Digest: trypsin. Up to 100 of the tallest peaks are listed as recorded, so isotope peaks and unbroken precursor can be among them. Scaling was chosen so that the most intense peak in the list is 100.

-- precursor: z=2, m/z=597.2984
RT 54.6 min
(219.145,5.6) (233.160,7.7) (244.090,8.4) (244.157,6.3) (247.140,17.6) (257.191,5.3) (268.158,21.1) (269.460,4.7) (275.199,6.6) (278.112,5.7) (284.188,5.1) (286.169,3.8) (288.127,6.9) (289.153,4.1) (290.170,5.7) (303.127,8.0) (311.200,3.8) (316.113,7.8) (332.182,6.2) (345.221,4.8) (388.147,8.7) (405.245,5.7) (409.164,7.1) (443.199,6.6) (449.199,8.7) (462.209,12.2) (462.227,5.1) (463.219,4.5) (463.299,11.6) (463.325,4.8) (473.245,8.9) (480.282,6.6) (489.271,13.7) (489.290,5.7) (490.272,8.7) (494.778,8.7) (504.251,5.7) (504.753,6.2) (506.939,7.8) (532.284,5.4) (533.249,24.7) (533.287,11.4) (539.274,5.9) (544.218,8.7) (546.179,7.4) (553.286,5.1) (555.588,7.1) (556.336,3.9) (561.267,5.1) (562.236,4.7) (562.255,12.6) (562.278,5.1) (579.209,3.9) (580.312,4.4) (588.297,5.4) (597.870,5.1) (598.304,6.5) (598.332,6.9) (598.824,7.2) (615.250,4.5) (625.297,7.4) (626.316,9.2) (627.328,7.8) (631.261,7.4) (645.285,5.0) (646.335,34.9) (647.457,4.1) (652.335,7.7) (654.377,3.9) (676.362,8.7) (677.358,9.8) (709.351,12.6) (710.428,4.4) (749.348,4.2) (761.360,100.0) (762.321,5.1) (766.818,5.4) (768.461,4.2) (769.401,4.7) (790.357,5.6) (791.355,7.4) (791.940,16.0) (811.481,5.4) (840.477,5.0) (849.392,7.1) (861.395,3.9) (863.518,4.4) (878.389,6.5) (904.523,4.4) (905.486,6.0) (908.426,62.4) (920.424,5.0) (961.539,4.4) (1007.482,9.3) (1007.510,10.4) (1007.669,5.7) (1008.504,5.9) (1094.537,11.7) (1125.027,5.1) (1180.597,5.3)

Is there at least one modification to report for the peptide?
No modification to report.

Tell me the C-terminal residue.
K, that is, lysine.

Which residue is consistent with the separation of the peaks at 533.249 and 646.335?
Gap 113.086: leucine or isoleucine (L/I), residue mass 113.084.

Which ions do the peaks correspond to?
m/z 761.360: y7
m/z 908.426: y8
m/z 646.335: y6
m/z 533.249: y5
m/z 268.158: b3-H2O
m/z 1094.537: y10
m/z 1007.510: y9
m/z 449.199: SVFD internal
m/z 316.113: ADE internal
m/z 504.753: y9^2 13C
m/z 1008.504: y9 13C
m/z 504.251: y9^2
m/z 588.297: prec-H2O^2
m/z 462.227: y4
m/z 286.169: b3

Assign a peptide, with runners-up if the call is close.
VSVFDLADEAK
ID confidence: high, 99%
Next best: none in contention